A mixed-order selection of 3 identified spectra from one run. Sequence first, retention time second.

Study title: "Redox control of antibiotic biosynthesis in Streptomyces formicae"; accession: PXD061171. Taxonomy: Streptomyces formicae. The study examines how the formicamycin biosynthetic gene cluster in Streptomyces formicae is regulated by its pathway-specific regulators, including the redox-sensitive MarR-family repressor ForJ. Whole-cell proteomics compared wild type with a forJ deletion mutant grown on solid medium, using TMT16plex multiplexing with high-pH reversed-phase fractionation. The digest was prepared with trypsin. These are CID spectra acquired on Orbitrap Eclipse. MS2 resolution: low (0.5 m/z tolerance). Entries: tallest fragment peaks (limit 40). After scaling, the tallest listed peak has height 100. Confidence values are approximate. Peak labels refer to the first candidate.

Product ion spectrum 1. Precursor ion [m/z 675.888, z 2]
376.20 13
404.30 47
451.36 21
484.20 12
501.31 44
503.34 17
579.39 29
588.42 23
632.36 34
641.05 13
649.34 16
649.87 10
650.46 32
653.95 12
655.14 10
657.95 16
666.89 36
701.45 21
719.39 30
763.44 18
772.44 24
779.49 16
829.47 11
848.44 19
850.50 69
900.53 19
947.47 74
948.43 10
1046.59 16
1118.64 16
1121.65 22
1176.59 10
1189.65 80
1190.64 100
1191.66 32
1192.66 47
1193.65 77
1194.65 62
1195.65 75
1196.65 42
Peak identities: y4 (501.31); y6 (719.39); y7 (848.44); y8 (947.47); b2 (503.34); b3 (632.36); b4 (779.49); b5 (850.50); b8 (1176.59); y4-17 (484.20); y6-18 (701.45); a1 (376.20); b1 or y3 (404.30); precursor-18(2+) (666.89); y8 M+1 (948.43)
Assignment: (tmtpro)-VVEFAPQTR
Confidence in the match: 99%
RT (min): 62.6

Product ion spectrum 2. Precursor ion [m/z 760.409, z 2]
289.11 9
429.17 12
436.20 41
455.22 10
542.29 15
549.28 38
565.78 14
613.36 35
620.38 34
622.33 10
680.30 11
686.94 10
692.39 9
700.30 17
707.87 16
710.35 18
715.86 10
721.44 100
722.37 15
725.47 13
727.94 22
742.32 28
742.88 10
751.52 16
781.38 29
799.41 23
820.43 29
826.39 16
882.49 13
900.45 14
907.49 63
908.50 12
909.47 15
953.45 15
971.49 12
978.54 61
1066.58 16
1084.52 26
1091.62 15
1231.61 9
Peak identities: y2 (289.11); y3 (436.20); y4 (549.28); y5 (620.38); y6 (721.44); y7 (820.43); y8 (907.49); y9 (978.54); y10 (1091.62); b4 (429.17); b5 (542.29); b6 (613.36); b7 (700.30); b8 (799.41); b9 (900.45); b10 (971.49); b11 (1084.52); b12 (1231.61); b8-18 (781.38); b9-18 (882.49); b10-18 (953.45); b11-18 (1066.58); precursor-18(2+) (751.52); y6 M+1 (722.37); y8 M+1 (908.50)
Assignment: LADELASVTALFNR
Confidence in the match: 99%
RT (min): 93.4

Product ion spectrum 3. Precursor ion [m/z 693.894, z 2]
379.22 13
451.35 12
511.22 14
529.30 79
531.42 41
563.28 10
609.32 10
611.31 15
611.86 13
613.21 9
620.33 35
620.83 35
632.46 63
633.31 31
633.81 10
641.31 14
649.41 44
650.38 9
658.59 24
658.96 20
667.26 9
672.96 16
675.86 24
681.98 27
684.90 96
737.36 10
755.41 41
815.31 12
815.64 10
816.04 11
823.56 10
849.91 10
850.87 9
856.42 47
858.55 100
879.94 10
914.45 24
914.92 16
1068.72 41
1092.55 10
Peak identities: y6 (529.30); y8 (755.41); y9 (856.42); b2 (531.42); b3 (632.46); b5 (858.55); b7 (1068.72); y8-18 (737.36); precursor-18(2+) (684.90); b3 M+1 (633.31)
Assignment: (tmtpro)-LLTPEPLGDGA
Confidence in the match: 99%
RT (min): 84.5